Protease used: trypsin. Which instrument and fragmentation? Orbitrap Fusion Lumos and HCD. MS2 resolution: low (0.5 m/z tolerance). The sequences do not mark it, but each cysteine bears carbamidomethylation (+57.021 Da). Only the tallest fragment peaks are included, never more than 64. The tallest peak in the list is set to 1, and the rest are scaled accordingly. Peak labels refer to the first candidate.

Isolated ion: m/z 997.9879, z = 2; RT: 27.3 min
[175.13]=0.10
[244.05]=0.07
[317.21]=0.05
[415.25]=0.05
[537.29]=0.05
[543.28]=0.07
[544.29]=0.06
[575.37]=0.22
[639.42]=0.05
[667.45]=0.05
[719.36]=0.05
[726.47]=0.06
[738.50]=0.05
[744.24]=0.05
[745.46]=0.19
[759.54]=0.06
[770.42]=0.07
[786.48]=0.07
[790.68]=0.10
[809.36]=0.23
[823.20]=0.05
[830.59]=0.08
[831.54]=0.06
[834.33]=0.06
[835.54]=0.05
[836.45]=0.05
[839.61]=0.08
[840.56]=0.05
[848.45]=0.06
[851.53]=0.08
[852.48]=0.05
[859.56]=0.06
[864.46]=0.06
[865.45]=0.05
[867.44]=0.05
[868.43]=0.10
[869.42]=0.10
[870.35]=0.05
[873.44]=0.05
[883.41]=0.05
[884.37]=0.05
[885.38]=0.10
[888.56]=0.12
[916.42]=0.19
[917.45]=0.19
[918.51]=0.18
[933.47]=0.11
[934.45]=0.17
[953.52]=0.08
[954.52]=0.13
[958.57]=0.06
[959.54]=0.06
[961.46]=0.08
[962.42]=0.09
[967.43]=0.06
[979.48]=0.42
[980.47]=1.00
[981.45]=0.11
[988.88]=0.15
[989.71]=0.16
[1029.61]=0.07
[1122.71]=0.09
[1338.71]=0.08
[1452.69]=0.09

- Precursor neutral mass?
  The value is 1993.961 Da, the product of (m/z − 1.00728) and 2.

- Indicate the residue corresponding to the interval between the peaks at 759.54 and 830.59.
  The match is alanine (A): gap 71.05, residue mass 71.04.

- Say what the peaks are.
  317.21 = y(3) +GLK, 759.54 = y(7), 830.59 = y(8) +A, 1122.71 = y(10) +YE, 1338.71 = y(12) +SE, 1452.69 = y(13) +N, 848.45 = y(15)^2 +DK, 415.25 = b(4), 543.28 = b(5) +K, 744.24 = b(7) +NS, 873.44 = b(8) +E, 868.43 = b(16)^2, 639.42 = b(6)-H2O, 790.68 = b(14)^2 or y(14)^2, 988.88 = precursor-H2O^2

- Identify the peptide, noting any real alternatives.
  LGEDKNSEYEATNQVGLK (prob. 99%)

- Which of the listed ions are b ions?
  b4, b5, b7, b8 and b16.

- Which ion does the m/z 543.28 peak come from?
  The peak at m/z 543.28 comes from b(5), that is, the first 5 residues (LGEDK), charge 1+.